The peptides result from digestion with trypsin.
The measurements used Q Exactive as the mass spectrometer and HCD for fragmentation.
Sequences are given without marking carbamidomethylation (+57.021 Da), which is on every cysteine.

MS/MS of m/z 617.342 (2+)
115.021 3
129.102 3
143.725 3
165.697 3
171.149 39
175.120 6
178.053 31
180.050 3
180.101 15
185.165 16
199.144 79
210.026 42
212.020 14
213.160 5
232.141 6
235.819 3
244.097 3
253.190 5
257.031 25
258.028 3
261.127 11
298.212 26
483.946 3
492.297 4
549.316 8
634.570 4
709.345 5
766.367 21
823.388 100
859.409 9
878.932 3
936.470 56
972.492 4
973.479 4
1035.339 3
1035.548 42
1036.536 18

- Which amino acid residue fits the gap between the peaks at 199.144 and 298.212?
  The match is valine (V): gap 99.068, residue mass 99.068.

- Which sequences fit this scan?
  VVVLGGCGFIGR
Est. probability: 99%

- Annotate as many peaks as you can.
    175.120 y1
  232.141 y2
  492.297 y4
  549.316 y5
  709.345 y6
  766.367 y7
  823.388 y8
  936.470 y9
  1035.548 y10
  199.144 b2
  298.212 b3
  171.149 a2
  185.165 internal-VL-CO
  213.160 internal-VL

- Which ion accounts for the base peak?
  That peak, m/z 823.388, is y8: the last 8 residues (GGCGFIGR), charge 1+.

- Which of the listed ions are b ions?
  b2 and b3.